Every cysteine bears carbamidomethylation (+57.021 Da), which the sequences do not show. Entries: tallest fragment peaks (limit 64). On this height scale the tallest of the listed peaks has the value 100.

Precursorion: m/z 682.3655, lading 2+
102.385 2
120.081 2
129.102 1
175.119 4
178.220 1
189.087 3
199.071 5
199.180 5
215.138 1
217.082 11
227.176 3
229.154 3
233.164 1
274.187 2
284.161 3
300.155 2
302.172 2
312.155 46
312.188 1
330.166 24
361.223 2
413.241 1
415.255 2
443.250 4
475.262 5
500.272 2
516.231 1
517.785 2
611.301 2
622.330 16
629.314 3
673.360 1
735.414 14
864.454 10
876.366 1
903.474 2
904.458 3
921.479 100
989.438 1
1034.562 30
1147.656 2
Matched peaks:
- y1 +R, 175.119
- y2 +V, 274.187
- y3 +S, 361.223
- y4 +N, 475.262
- y5 +F, 622.330
- y6 +I, 735.414
- y7 +E, 864.454
- y8 +G, 921.479
- y9 +I, 1034.562
- y9²⁺, 517.785
- y10 +L, 1147.656
- b2 +DT, 217.082
- b3 +L, 330.166
- b4 +I, 443.250
- b5 +G, 500.272
- b6 +E, 629.314
- y8-H2O, 903.474
- y8-NH3, 904.458
- b2-H2O, 199.071
- b3-H2O, 312.155
- b6-H2O, 611.301
- a2, 189.087
- a3, 302.172
- a4, 415.255
- parent-H2O²⁺, 673.360
- LI-CO internal, 199.180
- TL internal, 215.138
- LI internal, 227.176
- IGE internal, 300.155
- LIGE internal, 413.241
- immonium F, 120.081
Proposed peptide: DTLIGEIFNSVR, probability 0.99
PTMs: none
Calculated mass: 1362.7143 Da
Bond coverage: 10 of 11
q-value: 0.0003
Measured neutral mass: 1362.716 Da

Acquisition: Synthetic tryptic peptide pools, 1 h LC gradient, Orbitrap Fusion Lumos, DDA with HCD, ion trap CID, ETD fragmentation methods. Fragmented by HCD. Sample: chemically synthesised peptides.